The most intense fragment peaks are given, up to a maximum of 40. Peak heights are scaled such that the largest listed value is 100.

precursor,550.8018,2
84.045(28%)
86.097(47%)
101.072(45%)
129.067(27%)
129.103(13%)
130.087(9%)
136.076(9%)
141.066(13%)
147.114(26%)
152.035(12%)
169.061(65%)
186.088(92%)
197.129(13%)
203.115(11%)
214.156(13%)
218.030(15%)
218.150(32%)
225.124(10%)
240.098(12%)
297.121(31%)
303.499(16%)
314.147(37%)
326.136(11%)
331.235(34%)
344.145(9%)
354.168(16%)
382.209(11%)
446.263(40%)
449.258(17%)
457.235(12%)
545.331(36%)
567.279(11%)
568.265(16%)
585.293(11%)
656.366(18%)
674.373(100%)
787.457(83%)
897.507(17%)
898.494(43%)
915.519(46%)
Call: GQQIEVDLAK
How sure: confident, 99%
Modified residues: none
Calculated mass: 1099.5873 Da
Intensity explained: 79%
Backbone bonds with an ion: 8 of 9
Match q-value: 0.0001
Precursor neutral mass: 1099.589 Da
Ion assignments: 147.114 [y1], 218.150 [y2], 331.235 [y3], 446.263 [y4], 545.331 [y5], 674.373 [y6], 787.457 [y7], 915.519 [y8], 186.088 [b2], 314.147 [b3], 129.103 [y1-18], 130.087 [y1-17], 656.366 [y6-18], 897.507 [y8-18], 898.494 [y8-17], 449.258 [y8-18^2+], 169.061 [b2-17], 297.121 [b3-17], 326.136 [int. EVD-18], 344.145 [int. EVD], 84.045 [E-18 immonium], 86.097 [L/I immonium], 101.072 [Q immonium]

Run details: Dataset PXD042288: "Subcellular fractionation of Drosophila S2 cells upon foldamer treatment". Taxon: Drosophila melanogaster. Conditions of this sample: material: cultured cells; medium: Schneider's Drosophila medium; time: 48 h. Enzymatic digestion was performed using trypsin. Which instrument and fragmentation? Q Exactive HF and HCD.